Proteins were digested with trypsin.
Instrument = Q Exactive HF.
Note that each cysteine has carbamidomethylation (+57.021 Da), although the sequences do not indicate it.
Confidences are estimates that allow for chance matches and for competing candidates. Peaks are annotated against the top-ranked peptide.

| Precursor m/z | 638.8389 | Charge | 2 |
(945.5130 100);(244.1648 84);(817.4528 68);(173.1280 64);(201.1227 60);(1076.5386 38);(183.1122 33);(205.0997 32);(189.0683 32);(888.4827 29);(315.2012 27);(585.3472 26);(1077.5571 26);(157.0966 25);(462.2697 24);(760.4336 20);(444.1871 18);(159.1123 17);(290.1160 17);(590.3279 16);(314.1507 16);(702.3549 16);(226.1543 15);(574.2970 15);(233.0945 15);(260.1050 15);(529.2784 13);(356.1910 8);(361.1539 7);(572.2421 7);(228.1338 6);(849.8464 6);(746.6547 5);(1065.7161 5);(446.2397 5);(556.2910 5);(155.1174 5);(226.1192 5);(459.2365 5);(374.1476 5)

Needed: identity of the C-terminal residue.
Lysine (K).

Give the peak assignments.
| m/z | ion |
|---|---|
| 244.16 | y2 |
| 315.20 | y3 |
| 462.27 | y4 |
| 590.33 | y5 |
| 760.43 | y7 |
| 817.45 | y8 |
| 888.48 | y9 |
| 945.51 | y10 |
| 201.12 | b2 |
| 226.15 | y2-18 |
| 183.11 | b2-18 |
| 314.15 | b3-18 |
| 173.13 | a2 |
| 189.07 | internal-MG |
| 205.10 | internal-TM-28 |
| 228.13 | internal-GGL |
| 233.09 | internal-TM |
| 260.11 | internal-MGA |
| 290.12 | internal-TMG |
| 356.19 | internal-GGLQ |
| 361.15 | internal-TMGA |
| 446.24 | internal-GLQF |

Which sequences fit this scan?
VTMGAGGLQFAPK
Match confidence: very high

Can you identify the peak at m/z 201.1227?
The ion b2 accounts for m/z 201.1227: the first 2 residues (VT), charge 1+.

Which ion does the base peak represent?
The peak at m/z 945.5130 is assigned to y10, which represents the last 10 residues (GAGGLQFAPK), charge 1+.